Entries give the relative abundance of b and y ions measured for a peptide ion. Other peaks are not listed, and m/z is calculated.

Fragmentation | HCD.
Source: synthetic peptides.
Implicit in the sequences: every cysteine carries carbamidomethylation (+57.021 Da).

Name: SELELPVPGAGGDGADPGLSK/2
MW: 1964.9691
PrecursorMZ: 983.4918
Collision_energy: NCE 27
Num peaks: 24
147.113 3 y1
217.082 9 b2
234.145 4 y2
330.166 15 b3
459.209 48 b4
501.303 44 y5
572.293 31 b5
599.789 38 y14(2+)
616.330 4 y6
669.345 11 b6
697.849 18 y16(2+)
744.389 6 y8
754.391 15 y17(2+)
768.414 19 b7
859.416 2 y9
916.437 2 y10
973.458 9 y11
993.525 2 b10
1101.517 3 y13
1198.570 100 y14
1297.638 4 y15
1394.691 80 y16
1465.681 4 b16
1507.775 5 y17

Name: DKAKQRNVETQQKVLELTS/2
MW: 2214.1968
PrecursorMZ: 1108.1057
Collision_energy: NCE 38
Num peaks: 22
207.098 14 y2
244.129 19 b2
315.166 25 b3
443.261 10 b4
535.291 17 b9(2+)
571.320 7 b5
585.815 19 b10(2+)
649.844 55 b11(2+)
713.873 98 b12(2+)
727.421 23 b6
777.921 87 b13(2+)
827.455 100 b14(2+)
841.464 28 b7
883.997 43 b15(2+)
940.532 33 b8
948.518 30 b16(2+)
1005.061 20 b17(2+)
1055.584 13 b18(2+)
1069.575 65 b9
1170.623 18 b10
1298.681 34 b11
1426.740 24 b12

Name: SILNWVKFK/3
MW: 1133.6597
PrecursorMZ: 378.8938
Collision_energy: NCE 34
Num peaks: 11
147.113 30 y1
201.123 28 b2
294.181 89 y2
354.216 10 y5(2+)
411.237 17 y6(2+)
422.276 100 y3
467.779 13 y7(2+)
521.345 80 y4
707.424 90 y5
821.467 73 y6
934.551 4 y7

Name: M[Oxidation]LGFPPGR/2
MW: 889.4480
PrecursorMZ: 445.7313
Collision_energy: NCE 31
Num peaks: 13
175.119 6 y1
213.627 9 y4(2+)
232.140 2 y2
261.127 43 b2
287.161 1 y5(2+)
318.148 21 b3
329.193 18 y3
426.246 98 y4
465.217 1 b4
562.269 1 b5
573.314 18 y5
630.336 100 y6
743.420 14 y7

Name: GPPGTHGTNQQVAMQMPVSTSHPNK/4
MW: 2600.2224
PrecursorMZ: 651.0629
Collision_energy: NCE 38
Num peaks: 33
131.081 3 y2(2+)
147.113 11 y1
155.081 53 b2
252.134 9 b3
261.156 12 y2
309.156 5 b4
358.208 60 y3
385.693 2 y7(2+)
410.191 6 b9(2+)
474.220 12 b10(2+)
483.754 29 y9(2+)
495.267 12 y4
538.249 22 b11(2+)
547.262 13 b6
549.274 8 y10(2+)
582.299 16 y5
587.784 10 b12(2+)
604.284 6 b7
623.302 8 b13(2+)
683.347 14 y6
688.822 4 b14(2+)
705.331 4 b8
770.379 53 y7
819.374 11 b9
869.448 17 y8
947.433 13 b10
966.500 100 y9
1075.492 9 b11
1097.541 13 y10
1174.560 4 b12
1225.599 3 y11
1245.597 3 b13
1427.677 3 y13

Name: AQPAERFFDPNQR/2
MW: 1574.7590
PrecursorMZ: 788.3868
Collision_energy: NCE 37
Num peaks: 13
175.119 12 y1
200.103 8 b2
297.156 2 b3
303.178 3 y2
514.273 100 y4
540.273 2 y8(2+)
629.300 2 y5
653.337 3 b6
688.839 4 y11(2+)
776.369 2 y6
923.437 3 y7
947.473 2 b8
1062.500 62 b9

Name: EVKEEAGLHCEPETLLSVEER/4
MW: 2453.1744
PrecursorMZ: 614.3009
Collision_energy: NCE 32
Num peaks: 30
175.119 9 y1
229.118 5 b2
266.640 1 y4(2+)
304.162 14 y2
357.213 1 b3
366.698 3 y6(2+)
372.182 1 b7(2+)
428.196 1 b11(3+)
433.204 25 y3
486.256 2 b4
497.254 1 b9(2+)
532.273 25 y4
537.244 2 b14(3+)
590.289 1 y15(3+)
619.305 100 y5
641.790 17 b11(2+)
686.336 2 b6
690.317 4 b12(2+)
732.389 40 y6
743.357 2 b7
754.838 15 b13(2+)
805.362 19 b14(2+)
845.473 5 y7
856.441 2 b8
861.904 9 b15(2+)
918.446 1 b16(2+)
920.449 1 y16(2+)
946.520 2 y8
993.500 2 b9
1282.573 7 b11